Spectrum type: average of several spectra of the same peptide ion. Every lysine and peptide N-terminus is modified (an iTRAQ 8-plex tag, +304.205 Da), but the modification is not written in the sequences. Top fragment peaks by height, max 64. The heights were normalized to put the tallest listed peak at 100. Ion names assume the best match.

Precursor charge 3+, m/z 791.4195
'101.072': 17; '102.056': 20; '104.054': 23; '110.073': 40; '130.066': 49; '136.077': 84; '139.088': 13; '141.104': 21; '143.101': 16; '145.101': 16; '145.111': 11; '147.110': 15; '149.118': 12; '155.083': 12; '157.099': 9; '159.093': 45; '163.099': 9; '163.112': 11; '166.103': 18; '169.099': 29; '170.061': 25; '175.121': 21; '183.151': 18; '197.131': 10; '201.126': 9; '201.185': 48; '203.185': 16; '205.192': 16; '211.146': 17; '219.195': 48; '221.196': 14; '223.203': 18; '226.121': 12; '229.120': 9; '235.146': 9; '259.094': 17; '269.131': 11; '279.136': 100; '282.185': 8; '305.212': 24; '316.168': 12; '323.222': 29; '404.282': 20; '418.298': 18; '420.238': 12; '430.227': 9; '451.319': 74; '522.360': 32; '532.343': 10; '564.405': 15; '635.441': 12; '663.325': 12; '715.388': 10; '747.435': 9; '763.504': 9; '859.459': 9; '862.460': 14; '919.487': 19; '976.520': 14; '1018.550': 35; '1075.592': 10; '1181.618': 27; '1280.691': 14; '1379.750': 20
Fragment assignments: {"279.136": "y2", "404.282": "b1", "532.343": "b2", "747.435": "b4", "862.460": "b5", "919.487": "b6", "1018.550": "b7", "1181.618": "b8", "1280.691": "b9", "1379.750": "b10", "226.121": "int(GAP)", "316.168": "int(PAF)", "101.072": "immonium Q", "136.077": "immonium Y", "305.212": "intact tag"}
Proposed peptides:
  VQNTN[Deamidated]GVYVVPAFTGLGAPY (prob. 98%)
PTMs: deamidation on N5
Theoretical neutral mass: 2371.2367 Da
Share of listed intensity explained: 31%
Backbone bonds with an ion: 10 of 19
Protein's organism: Escherichia coli
Stretches of unproven order: N3-T4, P11-A18, P19-Y20

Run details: organism=Escherichia coli. Ions fragmented via HCD.